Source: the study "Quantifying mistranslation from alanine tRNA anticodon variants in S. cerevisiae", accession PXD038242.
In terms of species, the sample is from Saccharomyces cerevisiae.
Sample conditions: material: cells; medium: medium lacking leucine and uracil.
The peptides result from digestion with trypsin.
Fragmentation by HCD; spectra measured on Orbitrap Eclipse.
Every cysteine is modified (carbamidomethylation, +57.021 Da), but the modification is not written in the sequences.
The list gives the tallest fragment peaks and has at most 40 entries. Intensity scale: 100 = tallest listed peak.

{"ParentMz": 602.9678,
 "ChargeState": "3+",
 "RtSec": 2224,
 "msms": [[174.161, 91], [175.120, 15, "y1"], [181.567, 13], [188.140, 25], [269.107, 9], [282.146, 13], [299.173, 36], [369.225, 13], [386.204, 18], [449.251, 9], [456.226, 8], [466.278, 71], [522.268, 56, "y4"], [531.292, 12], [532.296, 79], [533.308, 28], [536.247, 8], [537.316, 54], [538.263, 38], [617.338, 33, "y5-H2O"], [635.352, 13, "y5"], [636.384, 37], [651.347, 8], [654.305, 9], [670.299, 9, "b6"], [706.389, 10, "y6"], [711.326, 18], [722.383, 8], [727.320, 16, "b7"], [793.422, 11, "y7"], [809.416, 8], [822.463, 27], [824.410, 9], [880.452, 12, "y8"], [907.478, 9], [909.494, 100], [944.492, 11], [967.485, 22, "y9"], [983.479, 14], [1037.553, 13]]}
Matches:
#1 M(ox)HSAGK(ac)GISSSAIPYSR, 0.85
#2 (ac)-M(ox)HSAGKGISSSAIPYSR, 0.10
These differ only in where the modification sits.
Mods: oxidation on M1 and acetylation on K6
Elemental formula: C76H123N23O26S
Theoretical neutral mass: 1805.8730 Da
Precursor mass error: +4.7 ppm
Share of listed intensity explained: 20%
Bonds covered: 9 of 16
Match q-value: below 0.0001
Observed mass: 1805.882 Da